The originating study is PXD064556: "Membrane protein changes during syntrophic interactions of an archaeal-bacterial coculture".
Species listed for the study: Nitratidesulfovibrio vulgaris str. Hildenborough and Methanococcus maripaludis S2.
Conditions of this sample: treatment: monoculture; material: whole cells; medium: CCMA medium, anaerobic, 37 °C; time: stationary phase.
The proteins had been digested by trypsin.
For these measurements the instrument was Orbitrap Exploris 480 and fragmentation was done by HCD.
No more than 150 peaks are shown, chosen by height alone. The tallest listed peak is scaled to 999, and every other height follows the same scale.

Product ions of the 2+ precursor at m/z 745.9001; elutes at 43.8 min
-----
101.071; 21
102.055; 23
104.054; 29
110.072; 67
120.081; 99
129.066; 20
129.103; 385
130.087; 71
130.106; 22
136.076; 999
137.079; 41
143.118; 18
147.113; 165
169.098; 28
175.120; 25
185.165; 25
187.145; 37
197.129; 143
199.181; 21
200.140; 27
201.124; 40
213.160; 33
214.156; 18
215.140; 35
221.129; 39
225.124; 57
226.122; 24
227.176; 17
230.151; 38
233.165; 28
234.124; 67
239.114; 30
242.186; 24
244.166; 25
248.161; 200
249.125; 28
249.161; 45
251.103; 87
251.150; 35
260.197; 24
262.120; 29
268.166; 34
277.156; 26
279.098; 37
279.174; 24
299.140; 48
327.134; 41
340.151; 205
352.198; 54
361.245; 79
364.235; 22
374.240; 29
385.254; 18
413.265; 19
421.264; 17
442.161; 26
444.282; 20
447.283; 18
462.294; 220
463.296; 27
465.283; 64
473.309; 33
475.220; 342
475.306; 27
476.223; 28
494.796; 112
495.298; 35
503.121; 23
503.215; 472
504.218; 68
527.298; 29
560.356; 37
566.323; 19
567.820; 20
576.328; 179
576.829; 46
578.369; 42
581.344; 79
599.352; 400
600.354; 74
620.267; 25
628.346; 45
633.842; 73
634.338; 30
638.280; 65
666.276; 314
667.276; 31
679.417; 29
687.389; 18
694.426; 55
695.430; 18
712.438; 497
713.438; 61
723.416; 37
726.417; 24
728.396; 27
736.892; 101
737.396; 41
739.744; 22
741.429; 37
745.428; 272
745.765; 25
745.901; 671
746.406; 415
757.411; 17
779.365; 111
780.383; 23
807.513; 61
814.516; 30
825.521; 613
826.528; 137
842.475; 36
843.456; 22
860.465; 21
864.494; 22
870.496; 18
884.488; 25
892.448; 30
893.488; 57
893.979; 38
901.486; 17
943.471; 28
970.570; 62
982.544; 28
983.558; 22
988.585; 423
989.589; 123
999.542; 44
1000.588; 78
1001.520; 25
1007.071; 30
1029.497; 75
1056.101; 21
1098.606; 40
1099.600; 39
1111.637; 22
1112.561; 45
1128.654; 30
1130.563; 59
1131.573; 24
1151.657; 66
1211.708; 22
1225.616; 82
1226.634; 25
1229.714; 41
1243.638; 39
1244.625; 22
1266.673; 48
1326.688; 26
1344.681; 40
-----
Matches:
1. [Gln->pyro-Glu]-QIDYYLLHTLTK	99%
Monoisotopic mass: 1489.7817 Da | Precursor error: +2.7 ppm | Matched intensity: 79% | From protein: 4Fe-4S ferredoxin-type domain-containing protein (MMP0808, Q6LZ21) | Taxon: Methanococcus maripaludis | Residues whose order the peaks leave open: Q1-I2
What each peak is:
101.071: immonium Q
110.072: immonium H
129.103: y1-H2O
130.087: y1-NH3
130.106: y1-H2O iso1
136.076: immonium Y
137.079: immonium Y iso1
147.113: y1
187.145: int TL-CO
197.129: a2
199.181: int LL-CO
215.140: int TL
225.124: b2
227.176: int LL
230.151: y2-H2O
239.114: int HT
248.161: y2
249.161: int YL-CO
251.103: int DY-CO
251.150: int LH
277.156: int YL
279.098: int DY
299.140: int YY-CO
327.134: int YY
340.151: b3
352.198: int LHT
361.245: y3
364.235: int LLH
413.265: y7²⁺
442.161: int DYY
444.282: y4-H2O
462.294: y4
463.296: y4 iso1
465.283: int LLHT
475.220: a4
476.223: a4 iso1
494.796: y8²⁺
495.298: y8²⁺ iso1
503.215: b4
504.218: b4 iso1
527.298: int YLLH
567.820: y9-NH3²⁺
576.328: y9²⁺
576.829: y9²⁺ iso1
581.344: y5-H2O
599.352: y5
600.354: y5 iso1
633.842: y10²⁺
634.338: y10²⁺ iso1
638.280: a5
666.276: b5
667.276: b5 iso1
694.426: y6-H2O
695.430: y6-H2O iso1
712.438: y6
713.438: y6 iso1
736.892: precursor-H2O²⁺
737.396: precursor-H2O²⁺ iso1
745.901: precursor²⁺
746.406: precursor²⁺ iso1
779.365: b6
807.513: y7-H2O
825.521: y7
826.528: y7 iso1
892.448: b7
970.570: y8-H2O
988.585: y8
989.589: y8 iso1
1029.497: b8
1130.563: b9
1131.573: b9 iso1
1151.657: y9
1243.638: b10
1266.673: y10
1326.688: b11-H2O
1344.681: b11